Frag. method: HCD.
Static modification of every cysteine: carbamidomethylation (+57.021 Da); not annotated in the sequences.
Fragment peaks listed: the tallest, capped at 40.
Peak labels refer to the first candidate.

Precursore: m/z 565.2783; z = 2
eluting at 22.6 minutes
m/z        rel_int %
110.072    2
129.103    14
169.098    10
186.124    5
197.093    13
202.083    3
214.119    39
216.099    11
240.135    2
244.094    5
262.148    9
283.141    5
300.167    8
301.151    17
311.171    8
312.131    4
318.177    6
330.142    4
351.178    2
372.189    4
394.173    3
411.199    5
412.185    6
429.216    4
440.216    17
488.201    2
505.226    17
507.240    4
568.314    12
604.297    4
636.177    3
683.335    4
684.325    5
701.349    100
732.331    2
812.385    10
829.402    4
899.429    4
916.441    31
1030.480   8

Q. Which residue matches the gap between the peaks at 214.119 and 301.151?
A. The gap comes to 87.032. The residue that fits is serine (S), residue mass 87.032.

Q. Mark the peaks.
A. a2+ at 186.124 | b2-NH3+ at 197.093 | int NS at 202.083 | b2+ at 214.119 | int SQ at 216.099 | int NE at 244.094 | b3-H2O+ at 283.141 | b3+ at 301.151 | int PVN at 311.171 | int NSQ-H2O at 312.131 | int NSQ at 330.142 | y6++ at 351.178 | int NEK at 372.189 | b4-H2O+ at 411.199 | b4-NH3+ at 412.185 | b4+ at 429.216 | int PVNE at 440.216 | y4-NH3+ at 488.201 | y4+ at 505.226 | int PVNEK at 568.314 | y5+ at 604.297 | y6-H2O+ at 683.335 | y6-NH3+ at 684.325 | y6+ at 701.349 | y7-NH3+ at 812.385 | y7+ at 829.402 | y8+ at 916.441 | y9+ at 1030.480

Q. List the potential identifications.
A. VNSQPVNEKD (prob. 0.99)

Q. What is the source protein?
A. Protein cordon-bleu (COBL, O75128), residues 666 to 675.